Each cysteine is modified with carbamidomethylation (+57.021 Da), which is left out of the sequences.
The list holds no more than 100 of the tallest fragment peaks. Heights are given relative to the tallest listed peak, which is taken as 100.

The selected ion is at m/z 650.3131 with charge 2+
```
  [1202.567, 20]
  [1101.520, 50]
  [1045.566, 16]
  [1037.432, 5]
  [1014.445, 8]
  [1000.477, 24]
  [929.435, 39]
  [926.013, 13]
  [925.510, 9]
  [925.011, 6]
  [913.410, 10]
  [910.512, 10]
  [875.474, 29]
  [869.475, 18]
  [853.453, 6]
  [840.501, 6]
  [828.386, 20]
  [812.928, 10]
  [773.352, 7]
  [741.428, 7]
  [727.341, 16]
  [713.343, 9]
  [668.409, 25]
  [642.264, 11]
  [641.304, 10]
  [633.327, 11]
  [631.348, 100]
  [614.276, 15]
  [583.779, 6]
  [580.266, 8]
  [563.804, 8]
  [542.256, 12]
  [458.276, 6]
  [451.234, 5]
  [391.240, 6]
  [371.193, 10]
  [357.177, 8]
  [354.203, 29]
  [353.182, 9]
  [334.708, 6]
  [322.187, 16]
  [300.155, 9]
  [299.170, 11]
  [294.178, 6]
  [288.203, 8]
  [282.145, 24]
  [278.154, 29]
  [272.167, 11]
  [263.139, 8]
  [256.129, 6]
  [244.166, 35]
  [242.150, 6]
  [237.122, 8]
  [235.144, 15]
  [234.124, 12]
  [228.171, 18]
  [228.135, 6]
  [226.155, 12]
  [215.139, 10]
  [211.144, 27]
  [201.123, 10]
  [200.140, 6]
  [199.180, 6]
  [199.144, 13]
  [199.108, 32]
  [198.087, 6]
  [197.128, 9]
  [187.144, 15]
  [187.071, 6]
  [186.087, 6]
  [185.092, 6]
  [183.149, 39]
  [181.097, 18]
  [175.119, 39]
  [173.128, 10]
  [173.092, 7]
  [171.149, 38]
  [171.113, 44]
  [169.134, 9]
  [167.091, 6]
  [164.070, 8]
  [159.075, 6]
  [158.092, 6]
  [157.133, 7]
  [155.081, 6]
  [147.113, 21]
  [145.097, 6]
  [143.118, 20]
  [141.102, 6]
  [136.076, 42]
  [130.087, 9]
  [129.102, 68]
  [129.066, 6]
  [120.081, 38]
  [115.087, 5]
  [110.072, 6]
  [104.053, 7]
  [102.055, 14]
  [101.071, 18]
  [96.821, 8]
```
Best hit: PTTATTFEEFR - 99%
Bond coverage: 10 of 10; Observed mass: 1298.612 Da; Stretches of unproven order: none
Interpreted peaks: 175.119 is y1, 322.187 is y2, 451.234 is y3, 580.266 is y4, 727.341 is y5, 828.386 is y6, 929.435 is y7, 1000.477 is y8, 1101.520 is y9, 1202.567 is y10, 199.108 is b2, 300.155 is b3, 371.193 is b4, 158.092 is y1-NH3, 542.256 is y9-H2O++, 181.097 is b2-H2O, 282.145 is b3-H2O, 353.182 is b4-H2O, 171.113 is a2, 641.304 is p-H2O++, 102.055 is E immonium, 120.081 is F immonium

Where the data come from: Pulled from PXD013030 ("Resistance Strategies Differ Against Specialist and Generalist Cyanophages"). Experimental condition: organism: Synechococcus; treatment: uninfected. Proteolysis was carried out with trypsin. For these measurements the instrument was Q Exactive and fragmentation was done by HCD.